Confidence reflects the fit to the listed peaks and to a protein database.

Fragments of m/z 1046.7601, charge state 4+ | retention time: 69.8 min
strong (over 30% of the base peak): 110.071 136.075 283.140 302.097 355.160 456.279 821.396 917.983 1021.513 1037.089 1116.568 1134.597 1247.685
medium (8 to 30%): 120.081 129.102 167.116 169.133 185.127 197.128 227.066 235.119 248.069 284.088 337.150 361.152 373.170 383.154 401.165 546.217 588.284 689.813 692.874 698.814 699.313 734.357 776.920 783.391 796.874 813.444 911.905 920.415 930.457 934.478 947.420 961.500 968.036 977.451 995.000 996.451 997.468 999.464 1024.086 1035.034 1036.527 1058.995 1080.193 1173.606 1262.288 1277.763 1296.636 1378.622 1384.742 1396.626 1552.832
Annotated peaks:
185.127 → y1 +R[Label:13C(6)15N(4)]
456.279 → y4 +GTL
821.396 → y7 +SYD
934.478 → y8 +L
1021.513 → y9 +S
1134.597 → y10 +L
1247.685 → y11 +I
1384.742 → y12 +H
692.874 → y12++
1552.832 → y14 +PA
776.920 → y14++
917.983 → y17++ +PAN
961.500 → y18++ +S
1035.034 → y19++ +F
1116.568 → y20++ +Y
1296.636 → y23++ +SC[Carbamidomethyl]L
302.097 → b3 +EDG
401.165 → b4 +V
947.420 → b8
1396.626 → b12
698.814 → b12++
796.874 → b14++ +PV
920.415 → b16++ +SC[Carbamidomethyl]
167.116 → y1-H2O
227.066 → b2-H2O
284.088 → b3-H2O
383.154 → b4-H2O
546.217 → b5-H2O
1378.622 → b12-H2O
689.813 → b12-H2O++
373.170 → a4
169.133 → int. PV-CO
197.128 → int. PV
235.119 → int. HP
248.069 → int. SC[Carbamidomethyl]
283.140 → int. PAN
361.152 → int. SC[Carbamidomethyl]L
588.284 → int. PANPAH
110.071 → H immonium
120.081 → F immonium
136.075 → Y immonium
699.313 → b12++ 13C
Match: EDGVYVFHPHSQPVSC[Carbamidomethyl]LYFSPANPAHILSLSYDGTLR[Label:13C(6)15N(4)] - high
Modified residues: carbamidomethylation on C16 and a heavy SILAC label on R37
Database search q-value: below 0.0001
Protein: WD repeat-containing protein 76 (WDR76, Q9H967)
Neutral mass: 4183.011 Da

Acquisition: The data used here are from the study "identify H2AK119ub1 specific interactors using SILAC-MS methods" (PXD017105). The biological material was derived from Homo sapiens. The peptides result from digestion with trypsin. The instrument was Q Exactive, and the fragmentation method was HCD.